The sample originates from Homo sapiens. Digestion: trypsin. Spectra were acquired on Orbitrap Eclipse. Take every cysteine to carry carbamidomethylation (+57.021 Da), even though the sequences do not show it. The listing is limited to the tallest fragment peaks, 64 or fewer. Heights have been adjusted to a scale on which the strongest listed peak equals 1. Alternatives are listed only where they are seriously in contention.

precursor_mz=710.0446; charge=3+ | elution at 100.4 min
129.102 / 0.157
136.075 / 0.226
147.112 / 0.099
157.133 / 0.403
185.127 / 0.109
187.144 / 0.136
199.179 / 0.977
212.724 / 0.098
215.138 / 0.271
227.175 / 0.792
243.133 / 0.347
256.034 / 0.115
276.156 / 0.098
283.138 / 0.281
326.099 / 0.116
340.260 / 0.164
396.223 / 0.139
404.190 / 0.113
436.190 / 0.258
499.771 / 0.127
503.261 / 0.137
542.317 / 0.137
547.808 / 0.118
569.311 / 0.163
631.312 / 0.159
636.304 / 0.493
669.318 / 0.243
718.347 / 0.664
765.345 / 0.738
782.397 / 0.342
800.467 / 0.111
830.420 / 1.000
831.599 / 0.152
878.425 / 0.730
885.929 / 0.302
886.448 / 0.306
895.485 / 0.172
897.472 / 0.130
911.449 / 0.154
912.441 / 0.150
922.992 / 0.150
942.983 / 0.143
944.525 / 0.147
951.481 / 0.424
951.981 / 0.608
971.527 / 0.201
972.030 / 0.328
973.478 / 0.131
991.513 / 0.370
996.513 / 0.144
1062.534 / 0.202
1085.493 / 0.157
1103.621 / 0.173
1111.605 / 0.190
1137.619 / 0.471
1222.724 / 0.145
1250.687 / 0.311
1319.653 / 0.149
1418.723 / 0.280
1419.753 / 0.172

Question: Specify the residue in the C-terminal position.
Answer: Lysine, written K.

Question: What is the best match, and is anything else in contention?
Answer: LILEPDKQEALIESLCEK [confident, 99%]

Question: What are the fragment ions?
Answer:
  129.102 y_1-18
  147.112 y_1
  157.133 int(AL-28)
  185.127 int(AL)
  199.179 a_2
  215.138 int(LE-28)
  227.175 b_2
  243.133 int(LE)
  276.156 y_2
  340.260 b_3
  436.190 y_3
  569.311 b_10^2+
  636.304 y_5
  669.318 int(PDKQEA)
  765.345 y_6
  830.420 y_14^2+
  878.425 y_7
  885.929 y_15-18^2+
  951.481 y_16^2+
  951.981 y_16^2+ M+1
  991.513 y_8
  1137.619 b_10
  1250.687 b_11
  1319.653 y_11

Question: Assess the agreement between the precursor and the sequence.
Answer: m/z (calc) = 710.0451; error = -0.6 ppm.

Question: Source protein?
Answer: Eukaryotic translation initiation factor 3 subunit M (EIF3M, Q7L2H7), residues 72 to 89.

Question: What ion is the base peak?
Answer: m/z 830.420 = y_14^2+; the last 14 residues (PDKQEALIESLCEK), charge 2+.

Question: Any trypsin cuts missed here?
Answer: 1: after K7.